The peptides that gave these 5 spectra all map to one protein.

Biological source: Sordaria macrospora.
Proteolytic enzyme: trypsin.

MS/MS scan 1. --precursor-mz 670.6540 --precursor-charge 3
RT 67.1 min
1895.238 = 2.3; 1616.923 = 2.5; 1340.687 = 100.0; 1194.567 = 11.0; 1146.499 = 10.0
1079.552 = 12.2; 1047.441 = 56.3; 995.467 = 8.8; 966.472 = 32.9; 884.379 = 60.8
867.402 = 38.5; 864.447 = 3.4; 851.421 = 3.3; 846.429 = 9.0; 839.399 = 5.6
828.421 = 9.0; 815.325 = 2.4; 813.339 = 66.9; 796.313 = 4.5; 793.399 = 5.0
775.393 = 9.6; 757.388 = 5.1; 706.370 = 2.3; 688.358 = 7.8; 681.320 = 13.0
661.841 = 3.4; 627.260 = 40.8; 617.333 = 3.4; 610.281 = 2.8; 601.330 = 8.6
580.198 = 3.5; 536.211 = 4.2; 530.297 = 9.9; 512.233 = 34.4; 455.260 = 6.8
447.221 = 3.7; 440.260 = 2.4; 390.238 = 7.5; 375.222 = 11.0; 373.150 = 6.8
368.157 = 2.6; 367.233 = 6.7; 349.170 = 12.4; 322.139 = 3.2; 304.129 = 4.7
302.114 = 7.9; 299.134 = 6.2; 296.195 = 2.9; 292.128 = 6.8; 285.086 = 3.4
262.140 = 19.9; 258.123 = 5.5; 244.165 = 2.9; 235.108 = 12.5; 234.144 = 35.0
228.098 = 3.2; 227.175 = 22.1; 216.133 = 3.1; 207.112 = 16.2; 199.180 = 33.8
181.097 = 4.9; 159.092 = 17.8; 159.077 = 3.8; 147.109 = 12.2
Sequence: ILYASSASAVYAWDYDSK, 99%
Annotation: 813.339 y6; 884.379 y7; 1047.441 y8; 627.260 y5; 234.144 y2; 512.233 y4; 199.180 a2; 227.175 b2; 159.092 imm. W; 207.112 int. YA-CO; 235.108 int. YA; 349.170 y3; 1146.499 y9; 530.297 b5-H2O; 775.393 b8-H2O; 846.429 b9-H2O; 302.114 int. WD; 688.358 b7-H2O; 390.238 b3; 373.150 int. AWD; 258.123 int. AW; 793.399 b8; 304.129 int. YAS-H2O; 796.313 y6-NH3; 536.211 int. YAWD; 159.077 int. AS; 580.198 int. WDYD; 617.333 b6-H2O; 864.447 b9; 322.139 int. YAS; 216.133 y2-H2O; 706.370 b7

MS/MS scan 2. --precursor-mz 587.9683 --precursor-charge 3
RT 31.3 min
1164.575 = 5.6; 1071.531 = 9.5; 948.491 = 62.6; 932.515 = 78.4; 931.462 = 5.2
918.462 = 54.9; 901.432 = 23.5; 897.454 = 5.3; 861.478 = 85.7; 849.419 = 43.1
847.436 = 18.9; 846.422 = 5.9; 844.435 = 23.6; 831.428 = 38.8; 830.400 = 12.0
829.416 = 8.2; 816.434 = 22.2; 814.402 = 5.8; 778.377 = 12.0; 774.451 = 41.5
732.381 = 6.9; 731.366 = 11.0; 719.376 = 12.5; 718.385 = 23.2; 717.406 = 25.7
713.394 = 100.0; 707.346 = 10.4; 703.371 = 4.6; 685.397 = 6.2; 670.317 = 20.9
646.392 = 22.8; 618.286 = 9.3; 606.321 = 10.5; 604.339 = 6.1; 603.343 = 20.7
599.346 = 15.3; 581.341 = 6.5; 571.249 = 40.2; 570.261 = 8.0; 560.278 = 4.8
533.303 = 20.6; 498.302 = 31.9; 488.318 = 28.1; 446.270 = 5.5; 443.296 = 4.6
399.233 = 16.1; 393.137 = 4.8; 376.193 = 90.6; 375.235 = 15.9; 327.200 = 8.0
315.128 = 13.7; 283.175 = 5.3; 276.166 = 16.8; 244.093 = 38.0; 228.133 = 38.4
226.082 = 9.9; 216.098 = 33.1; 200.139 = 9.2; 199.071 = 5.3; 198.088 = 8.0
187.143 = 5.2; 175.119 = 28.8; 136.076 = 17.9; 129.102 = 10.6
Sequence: REIVTNMSNNDLVTR, 99%
Annotation: 713.394 b6; 918.462 y8; 831.428 y7; 498.302 b4; 175.119 y1; 488.318 y4; 844.435 b7; 901.432 y8-NH3; 816.434 a7; 603.343 y5; 276.166 y2; 399.233 b3; 375.235 y3; 599.346 b5; 581.341 b5-H2O; 685.397 a6; 814.402 y7-NH3; 931.462 b8
Probable co-eluting peptide: NEASGALSGLTR, 2+, precursor 588.30. Ions: 244.093 b2; 315.128 b3; 446.270 y4; 533.303 y5; 861.478 y9; 932.515 y10

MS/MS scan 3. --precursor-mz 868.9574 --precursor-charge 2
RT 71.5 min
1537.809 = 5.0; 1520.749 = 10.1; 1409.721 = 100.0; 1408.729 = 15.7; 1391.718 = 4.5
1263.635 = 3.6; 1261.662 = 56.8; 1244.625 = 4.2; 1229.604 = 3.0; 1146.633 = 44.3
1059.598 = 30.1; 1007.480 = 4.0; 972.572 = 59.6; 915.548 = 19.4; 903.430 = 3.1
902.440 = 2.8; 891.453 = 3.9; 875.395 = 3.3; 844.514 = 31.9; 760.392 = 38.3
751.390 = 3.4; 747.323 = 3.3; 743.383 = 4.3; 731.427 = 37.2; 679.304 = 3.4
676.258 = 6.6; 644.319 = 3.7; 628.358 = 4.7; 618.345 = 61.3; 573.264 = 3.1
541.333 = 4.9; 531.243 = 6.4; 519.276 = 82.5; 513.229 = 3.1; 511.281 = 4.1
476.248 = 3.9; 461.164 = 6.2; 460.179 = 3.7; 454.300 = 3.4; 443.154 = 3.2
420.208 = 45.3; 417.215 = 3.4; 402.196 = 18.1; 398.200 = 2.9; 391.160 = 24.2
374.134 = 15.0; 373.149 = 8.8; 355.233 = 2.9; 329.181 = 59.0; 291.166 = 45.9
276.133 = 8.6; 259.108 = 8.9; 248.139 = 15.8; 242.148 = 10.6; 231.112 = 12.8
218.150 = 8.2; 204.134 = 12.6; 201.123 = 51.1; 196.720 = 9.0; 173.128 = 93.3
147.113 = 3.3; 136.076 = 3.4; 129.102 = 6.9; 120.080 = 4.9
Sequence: SLQFDSSGALLVVESGK, 99%
Annotation: 173.128 a2; 519.276 y5; 618.345 y6; 972.572 y10; 329.181 b3; 1261.662 y13; 201.123 b2; 291.166 y3; 420.208 y4; 1146.633 y12; 731.427 y7; 844.514 y8; 1059.598 y11; 391.160 int. QFD; 915.548 y9; 402.196 y4-H2O; 248.139 int. QF-CO; 1408.729 y14; 204.134 y2; 242.148 int. LQ; 276.133 int. QF; 129.102 y1-H2O; 120.080 imm. F; 1244.625 y13-NH3; 476.248 b4; 875.395 b9-H2O; 147.113 y1; 747.323 b7-H2O; 573.264 b5-H2O; 355.233 int. GALL

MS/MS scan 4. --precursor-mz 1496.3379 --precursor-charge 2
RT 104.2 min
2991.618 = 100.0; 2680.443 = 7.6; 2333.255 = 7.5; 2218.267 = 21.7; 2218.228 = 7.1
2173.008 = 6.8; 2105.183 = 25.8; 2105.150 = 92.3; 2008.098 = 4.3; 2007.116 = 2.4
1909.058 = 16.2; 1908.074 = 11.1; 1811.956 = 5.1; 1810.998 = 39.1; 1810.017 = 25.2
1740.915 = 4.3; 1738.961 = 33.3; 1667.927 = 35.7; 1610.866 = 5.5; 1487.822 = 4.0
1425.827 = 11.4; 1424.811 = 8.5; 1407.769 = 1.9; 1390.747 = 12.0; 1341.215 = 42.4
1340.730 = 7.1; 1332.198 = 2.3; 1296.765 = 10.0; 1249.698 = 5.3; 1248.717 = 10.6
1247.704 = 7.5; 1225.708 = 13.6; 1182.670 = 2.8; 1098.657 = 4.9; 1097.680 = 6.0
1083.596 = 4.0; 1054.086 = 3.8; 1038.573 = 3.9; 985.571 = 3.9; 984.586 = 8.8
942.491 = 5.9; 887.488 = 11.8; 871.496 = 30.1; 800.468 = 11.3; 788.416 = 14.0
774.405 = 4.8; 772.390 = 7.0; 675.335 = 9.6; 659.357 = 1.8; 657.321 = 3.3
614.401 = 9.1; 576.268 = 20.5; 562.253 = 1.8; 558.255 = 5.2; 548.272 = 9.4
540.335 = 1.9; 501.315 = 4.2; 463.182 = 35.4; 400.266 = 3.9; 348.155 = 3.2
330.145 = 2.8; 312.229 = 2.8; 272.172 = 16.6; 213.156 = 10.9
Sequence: VLVPSYDLPVVAAGWQAQLIAGELTKPR, 99%
Annotation: 1667.927 y15; 463.182 int. PSYD; 1738.961 y16; 871.496 y8; 2105.183 y20; 1810.017 y17; 2218.267 y21; 576.268 int. PSYDL; 272.172 y2; 1909.058 y18; 1225.708 y11; 887.488 b8; 1425.827 y13 isotope; 800.468 y7; 213.156 b2; 1296.765 y12; 614.401 y5; 984.586 y9; 1424.811 y13; 2680.443 y25; 1340.730 y25++; 1097.680 y10; 774.405 b7; 2008.098 b19; 501.315 y4; 1083.596 b10; 1487.822 parent-NH3++; 400.266 y3; 348.155 int. PSY; 330.145 int. PSY-H2O; 312.229 b3; 1182.670 b11; 1332.198 y25-NH3++

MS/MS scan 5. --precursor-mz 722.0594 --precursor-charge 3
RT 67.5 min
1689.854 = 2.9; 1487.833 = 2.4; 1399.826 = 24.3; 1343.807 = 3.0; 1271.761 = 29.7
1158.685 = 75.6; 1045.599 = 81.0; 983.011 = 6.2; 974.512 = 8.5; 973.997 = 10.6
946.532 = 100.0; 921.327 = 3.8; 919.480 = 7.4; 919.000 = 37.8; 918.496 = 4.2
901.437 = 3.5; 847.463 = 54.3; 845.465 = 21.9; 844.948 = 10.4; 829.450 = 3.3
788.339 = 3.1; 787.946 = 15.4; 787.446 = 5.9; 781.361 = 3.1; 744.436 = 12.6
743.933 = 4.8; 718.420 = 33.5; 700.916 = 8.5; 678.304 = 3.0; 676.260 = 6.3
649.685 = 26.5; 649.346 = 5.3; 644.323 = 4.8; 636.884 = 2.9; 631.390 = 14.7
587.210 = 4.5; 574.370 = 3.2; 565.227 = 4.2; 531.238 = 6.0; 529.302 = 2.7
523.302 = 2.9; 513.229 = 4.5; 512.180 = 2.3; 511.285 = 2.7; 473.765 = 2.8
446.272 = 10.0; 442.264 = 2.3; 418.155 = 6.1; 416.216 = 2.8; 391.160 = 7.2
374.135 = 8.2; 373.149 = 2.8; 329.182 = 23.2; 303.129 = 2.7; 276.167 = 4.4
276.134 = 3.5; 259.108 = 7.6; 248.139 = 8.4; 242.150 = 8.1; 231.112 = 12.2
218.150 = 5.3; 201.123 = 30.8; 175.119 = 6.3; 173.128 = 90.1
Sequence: SLQFDSSGALLVVESGKGITR, 99%
Annotation: 946.532 y9; 173.128 a2; 1045.599 y10; 1158.685 y11; 847.463 y8; 718.420 y7; 201.123 b2; 1271.761 y12; 1399.826 y14; 329.182 b3; 631.390 y6; 446.272 y4; 248.139 int. QF-CO; 242.150 int. LQ; 391.160 int. QFD; 175.119 y1; 787.446 y16++; 743.933 y15++; 276.167 y2; 918.496 y18++; 276.134 int. QF; 829.450 y8-H2O; 574.370 y5; 678.304 b6; 523.302 y10++; 473.765 y9++; 303.129 int. SSGA

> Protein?
Pyrroloquinoline quinone-dependent pyranose dehydrogenase beta-propeller domain-containing protein (SMACR_09305, A0A8S8ZWW0).

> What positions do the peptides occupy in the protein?
VLVPSYDLPVVAAGWQAQLIAGELTKPR (27-54), SLQFDSSGALLVVESGK (55-71), SLQFDSSGALLVVESGKGITR (55-75), ILYASSASAVYAWDYDSK (112-129), REIVTNMSNNDLVTR (137-151).

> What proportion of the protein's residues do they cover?
They account for 82 of the protein's 492 residues (17%).